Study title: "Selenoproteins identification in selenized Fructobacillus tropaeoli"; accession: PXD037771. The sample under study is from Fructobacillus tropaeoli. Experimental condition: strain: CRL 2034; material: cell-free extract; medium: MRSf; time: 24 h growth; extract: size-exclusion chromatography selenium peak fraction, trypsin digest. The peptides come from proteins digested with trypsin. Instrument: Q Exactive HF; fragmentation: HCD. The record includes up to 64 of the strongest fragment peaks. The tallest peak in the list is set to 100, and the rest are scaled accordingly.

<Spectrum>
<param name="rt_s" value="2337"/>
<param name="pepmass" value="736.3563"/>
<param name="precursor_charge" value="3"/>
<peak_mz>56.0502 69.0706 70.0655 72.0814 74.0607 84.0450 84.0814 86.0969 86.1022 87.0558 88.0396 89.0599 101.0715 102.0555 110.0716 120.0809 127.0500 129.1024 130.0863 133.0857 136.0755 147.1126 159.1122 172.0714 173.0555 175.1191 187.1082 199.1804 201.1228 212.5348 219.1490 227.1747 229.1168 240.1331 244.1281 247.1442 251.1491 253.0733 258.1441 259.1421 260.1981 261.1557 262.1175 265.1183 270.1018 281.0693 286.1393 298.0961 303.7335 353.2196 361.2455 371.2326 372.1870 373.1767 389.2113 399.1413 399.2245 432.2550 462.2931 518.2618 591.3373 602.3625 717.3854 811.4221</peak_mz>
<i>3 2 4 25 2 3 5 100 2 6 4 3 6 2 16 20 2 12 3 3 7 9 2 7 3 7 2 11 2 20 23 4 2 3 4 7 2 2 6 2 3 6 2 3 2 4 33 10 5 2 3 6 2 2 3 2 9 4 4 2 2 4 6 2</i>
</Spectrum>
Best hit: GDIIIDGGNSNYKDNLEQNK
Conf.: 90%
Elemental formula: C92H147N27O36
Calculated monoisotopic mass: 2206.0502 Da
Mass error: -1.4 ppm
From protein: 6-phosphogluconate dehydrogenase (FTRO_0030920, A0A3F3H2I4)
Protein positions: 89-108
Precursor neutral mass: 2206.047 Da
Residues the ladder does not order: G1-D2, I5-L16
Ions assigned:
74.0607  y1++
84.0450  Imm-E-H2O
84.0814  Imm-K-NH3
86.0969  Imm-L/I
87.0558  Imm-N
88.0396  Imm-D
101.0715  Imm-Q
102.0555  Imm-E
129.1024  y1-H2O
130.0863  y1-NH3
136.0755  Imm-Y
147.1126  y1
172.0714  GN internal
173.0555  b2
199.1804  II-CO internal
201.1228  DI-CO internal
227.1747  II internal
229.1168  DI internal
244.1281  y2-NH3
258.1441  a3
261.1557  y2
286.1393  b3
372.1870  y3-NH3
389.2113  y3
399.2245  b4
518.2618  y4